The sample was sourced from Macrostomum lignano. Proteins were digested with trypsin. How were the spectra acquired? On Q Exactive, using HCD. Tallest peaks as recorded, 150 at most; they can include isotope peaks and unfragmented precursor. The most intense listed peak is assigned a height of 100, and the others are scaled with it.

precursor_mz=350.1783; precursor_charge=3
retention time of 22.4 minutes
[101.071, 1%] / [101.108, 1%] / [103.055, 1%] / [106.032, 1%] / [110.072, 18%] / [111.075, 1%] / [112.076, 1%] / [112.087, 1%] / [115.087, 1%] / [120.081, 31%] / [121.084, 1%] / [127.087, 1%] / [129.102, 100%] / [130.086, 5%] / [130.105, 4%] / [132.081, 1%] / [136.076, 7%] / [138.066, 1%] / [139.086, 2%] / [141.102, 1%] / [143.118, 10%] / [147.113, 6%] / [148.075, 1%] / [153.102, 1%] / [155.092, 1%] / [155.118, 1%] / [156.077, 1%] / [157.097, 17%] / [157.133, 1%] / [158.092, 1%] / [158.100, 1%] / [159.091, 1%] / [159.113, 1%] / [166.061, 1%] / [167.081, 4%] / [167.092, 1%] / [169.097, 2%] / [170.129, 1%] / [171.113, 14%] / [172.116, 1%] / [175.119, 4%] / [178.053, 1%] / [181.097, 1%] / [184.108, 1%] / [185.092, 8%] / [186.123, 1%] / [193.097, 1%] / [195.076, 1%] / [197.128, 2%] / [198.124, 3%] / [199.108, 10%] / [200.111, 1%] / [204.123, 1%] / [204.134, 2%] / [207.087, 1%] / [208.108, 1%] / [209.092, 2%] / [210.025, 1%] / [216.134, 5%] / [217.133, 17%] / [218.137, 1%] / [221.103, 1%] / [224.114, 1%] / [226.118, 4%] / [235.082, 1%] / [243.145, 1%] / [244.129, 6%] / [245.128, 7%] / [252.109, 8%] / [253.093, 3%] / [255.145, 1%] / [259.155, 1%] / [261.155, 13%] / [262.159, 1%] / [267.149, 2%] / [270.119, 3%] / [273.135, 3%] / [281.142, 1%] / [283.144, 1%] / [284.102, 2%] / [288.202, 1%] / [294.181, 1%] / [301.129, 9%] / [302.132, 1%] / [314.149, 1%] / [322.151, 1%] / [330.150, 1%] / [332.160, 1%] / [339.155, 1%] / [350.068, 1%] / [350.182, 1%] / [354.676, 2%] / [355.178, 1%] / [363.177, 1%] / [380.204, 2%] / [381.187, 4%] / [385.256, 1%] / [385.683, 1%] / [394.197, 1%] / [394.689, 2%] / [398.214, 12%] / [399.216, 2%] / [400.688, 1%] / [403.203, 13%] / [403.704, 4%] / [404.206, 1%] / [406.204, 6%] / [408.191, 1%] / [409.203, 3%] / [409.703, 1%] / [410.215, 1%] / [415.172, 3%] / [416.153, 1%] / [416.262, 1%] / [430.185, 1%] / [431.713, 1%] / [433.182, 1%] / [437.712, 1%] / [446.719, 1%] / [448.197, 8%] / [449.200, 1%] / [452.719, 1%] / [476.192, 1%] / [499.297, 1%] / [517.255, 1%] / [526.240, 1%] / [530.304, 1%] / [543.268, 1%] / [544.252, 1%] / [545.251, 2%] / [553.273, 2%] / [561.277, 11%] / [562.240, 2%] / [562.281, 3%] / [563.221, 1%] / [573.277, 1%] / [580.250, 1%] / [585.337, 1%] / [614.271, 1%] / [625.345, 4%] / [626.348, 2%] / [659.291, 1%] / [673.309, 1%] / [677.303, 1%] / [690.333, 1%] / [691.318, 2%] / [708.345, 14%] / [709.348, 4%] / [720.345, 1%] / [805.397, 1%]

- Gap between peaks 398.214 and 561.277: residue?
  The match is tyrosine (Y): gap 163.063, residue mass 163.063.

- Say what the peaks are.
  y1+	147.113
y2+	261.155
y3+	398.214
y4+	561.277
y4++	281.142
y5+	708.345
y5++	354.676
y6+	805.397
y6++	403.203
y7++	446.719
b1+	157.097
b2+	244.129
b6++	394.689
y1-NH3+	130.086
y2-H2O+	243.145
y3-H2O+	380.204
y3-NH3+	381.187
y4-H2O+	543.268
y4-NH3+	544.252
y5-NH3+	691.318
y7-H2O++	437.712
b2-H2O+	226.118
b6-H2O++	385.683
a1+	129.102
a2+	216.134
internal-SP-H2O	167.081
internal-SP	185.092
internal-PF-CO	217.133
internal-HN-CO	224.114
internal-PF	245.128
internal-HN	252.109
internal-YH-CO	273.135
internal-YH	301.129
internal-SPF-H2O	314.149
internal-SPF	332.160
internal-PFY	408.191
internal-YHN	415.172
internal-FYH	448.197
internal-PFYH	545.251
internal-FYHN	562.240
internal-PFYHN	659.291
imm(K)	101.108
imm(H)	110.072
imm(F)	120.081
imm(Y)	136.076
imm(H) isotope	111.075
imm(F) isotope	121.084
a1+ isotope	130.105
b1+ isotope	158.100
internal-PF-CO isotope	218.137
y2+ isotope	262.159
internal-YH isotope	302.132
y5++ isotope	355.178
y3+ isotope	399.216
y6++ isotope	403.704
y6++ 2nd isotope	404.206
internal-FYH isotope	449.200
y4+ isotope	562.281
y5+ isotope	709.348

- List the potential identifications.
  [Carbamidomethyl]-VSPFYHNK, good

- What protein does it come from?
  VWFD domain-containing protein (A0A1I8H5S9), residues 1950 to 1957; it is shared, with other genes numbering 3.

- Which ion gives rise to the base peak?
  The identity of the m/z 129.102 peak is a1+: the first residue (V), charge 1+, minus CO.

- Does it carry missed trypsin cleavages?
  It has none.